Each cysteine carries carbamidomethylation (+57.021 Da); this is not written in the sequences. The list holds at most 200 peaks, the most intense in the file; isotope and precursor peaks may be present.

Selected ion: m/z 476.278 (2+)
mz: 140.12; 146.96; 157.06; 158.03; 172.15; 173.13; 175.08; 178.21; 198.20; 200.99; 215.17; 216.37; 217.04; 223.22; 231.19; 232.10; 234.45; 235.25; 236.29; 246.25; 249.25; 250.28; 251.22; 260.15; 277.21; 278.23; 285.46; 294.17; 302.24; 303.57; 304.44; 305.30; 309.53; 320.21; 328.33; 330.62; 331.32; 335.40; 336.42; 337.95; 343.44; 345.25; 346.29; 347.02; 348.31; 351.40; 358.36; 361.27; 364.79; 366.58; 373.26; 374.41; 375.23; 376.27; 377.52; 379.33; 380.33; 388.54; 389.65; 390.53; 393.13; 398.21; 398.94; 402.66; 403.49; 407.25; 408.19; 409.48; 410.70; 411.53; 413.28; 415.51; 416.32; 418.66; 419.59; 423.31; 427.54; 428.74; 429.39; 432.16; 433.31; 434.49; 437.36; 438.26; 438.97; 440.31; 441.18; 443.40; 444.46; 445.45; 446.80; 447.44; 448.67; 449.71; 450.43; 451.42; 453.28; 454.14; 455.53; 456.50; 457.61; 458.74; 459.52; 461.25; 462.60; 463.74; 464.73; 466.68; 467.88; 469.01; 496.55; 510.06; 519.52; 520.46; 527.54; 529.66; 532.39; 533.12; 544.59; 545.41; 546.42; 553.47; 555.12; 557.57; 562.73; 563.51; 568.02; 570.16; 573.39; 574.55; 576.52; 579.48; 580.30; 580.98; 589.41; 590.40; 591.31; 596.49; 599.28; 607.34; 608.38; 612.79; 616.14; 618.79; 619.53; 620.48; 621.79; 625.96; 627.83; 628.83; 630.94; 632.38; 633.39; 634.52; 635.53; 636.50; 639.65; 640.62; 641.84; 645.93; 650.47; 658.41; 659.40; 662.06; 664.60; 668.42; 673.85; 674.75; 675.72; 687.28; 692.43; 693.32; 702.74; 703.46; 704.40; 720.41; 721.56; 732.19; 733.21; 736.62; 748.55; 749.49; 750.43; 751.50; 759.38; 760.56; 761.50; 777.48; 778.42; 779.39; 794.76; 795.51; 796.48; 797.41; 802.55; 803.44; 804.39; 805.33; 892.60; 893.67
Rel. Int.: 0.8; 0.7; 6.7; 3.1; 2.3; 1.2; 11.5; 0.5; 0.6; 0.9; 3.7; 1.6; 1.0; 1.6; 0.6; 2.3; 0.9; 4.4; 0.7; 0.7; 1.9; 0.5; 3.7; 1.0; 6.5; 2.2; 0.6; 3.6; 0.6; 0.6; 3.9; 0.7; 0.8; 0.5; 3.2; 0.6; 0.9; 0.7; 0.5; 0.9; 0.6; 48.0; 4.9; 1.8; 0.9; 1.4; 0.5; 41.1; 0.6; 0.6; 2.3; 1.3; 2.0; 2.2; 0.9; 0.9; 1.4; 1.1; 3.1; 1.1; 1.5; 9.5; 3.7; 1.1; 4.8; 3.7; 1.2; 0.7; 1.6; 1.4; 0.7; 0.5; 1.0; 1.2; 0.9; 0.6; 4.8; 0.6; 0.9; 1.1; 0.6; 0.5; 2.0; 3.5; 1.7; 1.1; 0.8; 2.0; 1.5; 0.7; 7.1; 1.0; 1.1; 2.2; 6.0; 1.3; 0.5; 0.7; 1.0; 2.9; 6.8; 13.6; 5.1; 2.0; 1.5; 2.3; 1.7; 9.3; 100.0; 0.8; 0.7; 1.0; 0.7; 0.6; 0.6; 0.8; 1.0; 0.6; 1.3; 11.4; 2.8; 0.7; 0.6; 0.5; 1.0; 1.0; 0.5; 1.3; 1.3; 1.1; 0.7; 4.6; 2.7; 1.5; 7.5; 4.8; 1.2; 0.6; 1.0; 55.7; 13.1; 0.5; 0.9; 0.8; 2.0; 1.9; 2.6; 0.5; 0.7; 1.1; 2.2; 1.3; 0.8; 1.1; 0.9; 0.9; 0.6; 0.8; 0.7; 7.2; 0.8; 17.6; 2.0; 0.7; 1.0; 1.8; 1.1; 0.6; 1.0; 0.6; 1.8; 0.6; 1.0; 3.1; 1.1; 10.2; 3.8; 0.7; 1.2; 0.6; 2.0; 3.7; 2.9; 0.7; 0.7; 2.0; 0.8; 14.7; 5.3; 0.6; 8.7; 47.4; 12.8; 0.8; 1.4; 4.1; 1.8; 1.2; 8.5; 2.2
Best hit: RHLAEIGR
Conf.: high, 99%
Backbone bonds with an ion: 6 of 7
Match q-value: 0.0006
Neutral mass: 950.541 Da
Matched peaks:
y1: 175.08
y2: 232.10
y3: 345.25
y5: 545.41
y6: 658.41
y7: 795.51
y7(2+): 398.21
b2: 294.17
b3: 407.25
b5: 607.34
b6: 720.41
b7: 777.48
y2-NH3: 215.17
b2-NH3: 277.21
b5-H2O: 589.41
b6-NH3: 703.46
a7: 749.49
b3+i: 408.19
y5+i: 546.42
b5+i: 608.38
y6+i: 659.40
b6-NH3+i: 704.40
b6+i: 721.56
y7+i: 796.48

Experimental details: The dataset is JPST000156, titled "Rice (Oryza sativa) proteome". Source species: Oryza sativa. Experimental condition: material: undifferentiated cultured cells; extract: tryptic digest. The protein sample was treated with trypsin for digestion. The mass spectrometer was LTQ Orbitrap. Fragment masses are of low resolution, good to about 0.5 m/z.